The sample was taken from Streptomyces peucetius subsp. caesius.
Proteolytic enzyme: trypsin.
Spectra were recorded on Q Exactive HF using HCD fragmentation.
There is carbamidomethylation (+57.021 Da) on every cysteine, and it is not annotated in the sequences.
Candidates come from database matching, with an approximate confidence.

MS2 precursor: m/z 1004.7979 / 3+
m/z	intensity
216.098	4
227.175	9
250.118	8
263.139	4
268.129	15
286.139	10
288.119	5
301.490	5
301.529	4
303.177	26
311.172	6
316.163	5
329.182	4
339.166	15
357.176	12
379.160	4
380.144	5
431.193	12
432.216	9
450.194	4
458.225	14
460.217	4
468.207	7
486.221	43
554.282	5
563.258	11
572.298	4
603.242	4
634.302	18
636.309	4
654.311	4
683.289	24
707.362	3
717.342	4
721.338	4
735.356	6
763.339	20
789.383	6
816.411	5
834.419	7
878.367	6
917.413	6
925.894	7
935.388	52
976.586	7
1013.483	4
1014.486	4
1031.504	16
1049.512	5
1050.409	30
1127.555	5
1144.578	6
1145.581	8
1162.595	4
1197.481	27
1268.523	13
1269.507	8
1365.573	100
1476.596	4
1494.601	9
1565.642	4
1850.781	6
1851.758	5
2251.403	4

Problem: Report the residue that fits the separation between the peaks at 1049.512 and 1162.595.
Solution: Between the peaks lies a gap of 113.083, matching leucine or isoleucine (L/I), for which the residue mass is 113.084.

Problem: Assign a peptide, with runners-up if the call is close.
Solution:
1. LLETDYVNTIPTSAEPAFDGDEAMEQR [99%]

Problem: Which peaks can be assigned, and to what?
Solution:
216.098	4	int. NT
227.175	9	b2
250.118	8	none
263.139	4	int. YV
268.129	15	int. PTS-H2O
286.139	10	int. PTS
288.119	5	int. SAE
301.490	5	none
301.529	4	none
303.177	26	y2
311.172	6	int. NTI-H2O
316.163	5	int. PAF
329.182	4	int. NTI
339.166	15	none
357.176	12	int. PTSA
379.160	4	none
380.144	5	int. TDY
431.193	12	int. PAFD
432.216	9	y3
450.194	4	none
458.225	14	none
460.217	4	none
468.207	7	none
486.221	43	int. PTSAE
554.282	5	b5-H2O
563.258	11	y4
572.298	4	b5
603.242	4	int. PAFDGD
634.302	18	y5
636.309	4	none
654.311	4	none
683.289	24	y12++
707.362	3	a6
717.342	4	b6-H2O
721.338	4	none
735.356	6	b6
763.339	20	y6
789.383	6	none
816.411	5	b7-H2O
834.419	7	b7
878.367	6	y7
917.413	6	none
925.894	7	y17++
935.388	52	y8
976.586	7	none
1013.483	4	none
1014.486	4	none
1031.504	16	b9-H2O
1049.512	5	b9
1050.409	30	y9
1127.555	5	none
1144.578	6	b10-H2O
1145.581	8	b10-NH3
1162.595	4	b10
1197.481	27	y10
1268.523	13	y11
1269.507	8	none
1365.573	100	y12
1476.596	4	y13-H2O
1494.601	9	y13
1565.642	4	y14
1850.781	6	y17
1851.758	5	none
2251.403	4	none

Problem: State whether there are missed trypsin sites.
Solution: None present.

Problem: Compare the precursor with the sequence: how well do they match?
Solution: The deviation from the calculated m/z of 1004.7975 is +0.4 ppm.

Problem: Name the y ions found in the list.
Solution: y2, y3, y4, y5, y6, y7, y8, y9, y10, y11, y12, y13, y14 and y17.